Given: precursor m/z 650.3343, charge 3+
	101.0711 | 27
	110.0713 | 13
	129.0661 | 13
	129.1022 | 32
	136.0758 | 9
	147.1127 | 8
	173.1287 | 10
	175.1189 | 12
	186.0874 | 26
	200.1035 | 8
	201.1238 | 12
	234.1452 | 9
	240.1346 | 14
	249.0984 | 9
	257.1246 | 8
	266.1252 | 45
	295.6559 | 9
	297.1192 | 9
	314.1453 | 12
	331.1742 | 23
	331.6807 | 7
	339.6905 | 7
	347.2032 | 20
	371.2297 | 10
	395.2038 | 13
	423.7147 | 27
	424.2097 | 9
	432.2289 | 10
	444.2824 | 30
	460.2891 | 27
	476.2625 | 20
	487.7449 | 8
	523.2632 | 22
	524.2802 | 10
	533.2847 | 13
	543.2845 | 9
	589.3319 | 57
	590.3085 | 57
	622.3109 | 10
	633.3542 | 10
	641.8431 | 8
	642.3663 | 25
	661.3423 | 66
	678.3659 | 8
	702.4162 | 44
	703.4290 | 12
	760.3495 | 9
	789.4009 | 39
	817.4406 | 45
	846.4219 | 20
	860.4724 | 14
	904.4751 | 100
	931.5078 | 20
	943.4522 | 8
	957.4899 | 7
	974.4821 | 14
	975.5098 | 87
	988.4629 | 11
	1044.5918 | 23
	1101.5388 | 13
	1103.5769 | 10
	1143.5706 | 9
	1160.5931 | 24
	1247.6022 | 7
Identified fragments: 904.4751 y8 | 975.5098 y9 | 661.3423 b7 | 589.3319 y5 | 590.3085 b6 | 266.1252 b2 | 817.4406 y7 | 702.4162 y6 | 789.4009 b8 | 101.0711 Q immonium | 460.2891 y4 | 423.7147 b9++ | 186.0874 int. QG | 1160.5931 y11 | 331.1742 b7++ | 523.2632 b11++ | 476.2625 b4 | 846.4219 b9 | 347.2032 y3 | 974.4821 b10 | 533.2847 b5 | 129.0661 int. GA | 110.0713 H immonium | 395.2038 b8++ | 175.1189 y1 | 314.1453 int. QGQ | 524.2802 int. PLGGAQ | 1103.5769 y10 | 1143.5706 y11-NH3 | 295.6559 b6++ | 249.0984 b2-NH3 | 543.2845 y10-H2O++ | 487.7449 b10++ | 257.1246 int. GAQ | 200.1035 int. AQ
Leading candidate: HQPLGGAQGQASDIEITAR
Posterior probability: 99%
Next best: none
Chemical formula: C81H133N27O29 | Precursor mass error: +2.5 ppm | Protein: ATP-dependent Clp protease proteolytic subunit (clpP, F0RD59) | Position in protein: 154-172 | Specificity: one end was not made by the enzyme | Order not fixed by the main ion series: H1-Q2, P3-L4, T17-A18

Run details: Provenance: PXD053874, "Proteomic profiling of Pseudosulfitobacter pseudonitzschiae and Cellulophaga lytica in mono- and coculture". The study covers Cellulophaga lytica and Pseudosulfitobacter pseudonitzschiae. Protease: trypsin. Setup: Orbitrap Exploris 480, HCD.